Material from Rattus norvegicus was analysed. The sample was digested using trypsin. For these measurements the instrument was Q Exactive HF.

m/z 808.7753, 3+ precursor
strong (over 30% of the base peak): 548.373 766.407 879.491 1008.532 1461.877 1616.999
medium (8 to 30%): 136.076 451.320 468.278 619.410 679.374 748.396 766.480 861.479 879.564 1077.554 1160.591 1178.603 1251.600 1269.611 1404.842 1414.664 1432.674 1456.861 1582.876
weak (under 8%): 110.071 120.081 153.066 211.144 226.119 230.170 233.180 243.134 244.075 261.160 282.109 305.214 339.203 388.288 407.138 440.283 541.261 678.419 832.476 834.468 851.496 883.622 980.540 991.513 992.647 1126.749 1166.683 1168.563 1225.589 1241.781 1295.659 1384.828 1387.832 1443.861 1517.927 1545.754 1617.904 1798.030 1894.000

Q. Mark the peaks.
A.
* 451.320 = y(1) +K[TMTpro]
* 548.373 = y(2) +P
* 619.410 = y(3) +A
* 766.480 = y(4) +F
* 879.564 = y(5) +I
* 440.283 = y(5)^2
* 992.647 = y(6) +I
* 468.278 = b(1) +[TMTpro]-Y
* 679.374 = b(3) +PN
* 766.407 = b(4) +S
* 879.491 = b(5) +L
* 1008.532 = b(6) +E
* 1168.563 = b(7) +C[Carbamidomethyl]
* 1269.611 = b(8) +T
* 1432.674 = b(9) +Y
* 1545.754 = b(10) +I
* 748.396 = b(4)-18
* 861.479 = b(5)-18
* 991.513 = b(6)-17
* 1251.600 = b(8)-18
* 1414.664 = b(9)-18
* 851.496 = a(5)
* 980.540 = a(6)
* 243.134 = internal LE
* 261.160 = internal IF
* 541.261 = internal PNSLE
* 120.081 = F immonium
* 136.076 = Y immonium
* 305.214 = intact tag

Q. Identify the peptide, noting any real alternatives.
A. [TMTpro]-YPNSLEC[Carbamidomethyl]TYIIFAPK[TMTpro] (prob. 99%)

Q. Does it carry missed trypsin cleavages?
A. None present.